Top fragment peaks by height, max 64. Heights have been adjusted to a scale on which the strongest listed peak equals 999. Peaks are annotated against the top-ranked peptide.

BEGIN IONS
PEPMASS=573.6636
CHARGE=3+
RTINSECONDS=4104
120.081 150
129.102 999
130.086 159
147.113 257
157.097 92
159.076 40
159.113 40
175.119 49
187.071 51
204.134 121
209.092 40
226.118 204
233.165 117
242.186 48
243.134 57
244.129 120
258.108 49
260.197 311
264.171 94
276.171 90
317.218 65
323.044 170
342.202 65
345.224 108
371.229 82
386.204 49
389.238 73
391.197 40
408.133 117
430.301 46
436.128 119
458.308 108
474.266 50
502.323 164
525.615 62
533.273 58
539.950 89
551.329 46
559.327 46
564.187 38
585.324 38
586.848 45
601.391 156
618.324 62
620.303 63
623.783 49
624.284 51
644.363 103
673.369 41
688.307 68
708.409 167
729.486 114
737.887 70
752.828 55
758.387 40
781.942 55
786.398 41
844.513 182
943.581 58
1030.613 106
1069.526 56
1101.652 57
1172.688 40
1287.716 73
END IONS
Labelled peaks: 147.113 [y1] | 260.197 [y2] | 389.238 [y3] | 502.323 [y4] | 601.391 [y5] | 729.486 [y6] | 844.513 [y7] | 943.581 [y8] | 1030.613 [y9] | 1101.652 [y10] | 551.329 [y10++] | 1172.688 [y11] | 586.848 [y11++] | 1287.716 [y12] | 644.363 [y12++] | 708.409 [y13++] | 781.942 [y14++] | 157.097 [b1] | 618.324 [b5] | 130.086 [y1-NH3] | 242.186 [y2-H2O] | 371.229 [y3-H2O] | 758.387 [b7-H2O] | 129.102 [a1] | 276.171 [a2] | 159.076 [AS internal] | 187.071 [DA internal] | 243.134 [LE internal] | 244.129 [KD internal] | 258.108 [DAA internal] | 342.202 [VLE internal] | 386.204 [KDAA internal] | 391.197 [FKD internal] | 120.081 [immonium F]
Assignment: (carb)-LFKDAASVDKVLELK
Match probability: 99%
Molecular formula: C78H131N19O24
Monoisotopic mass: 1717.9614 Da
Precursor error: +4.4 ppm
Share of listed intensity explained: 65%
Bond coverage: 14 of 14
Neutral mass: 1717.969 Da
Stretches of unproven order: none

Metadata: Origin (species): Homo sapiens. The sample: clinical group: histologically normal; time: adult; material: natural killer cells; extract: basic reversed-phase peptide fractionation; method: basic reversed-phase fractionation, LTQ Orbitrap Elite; fraction: 21. Fragmentation type: HCD.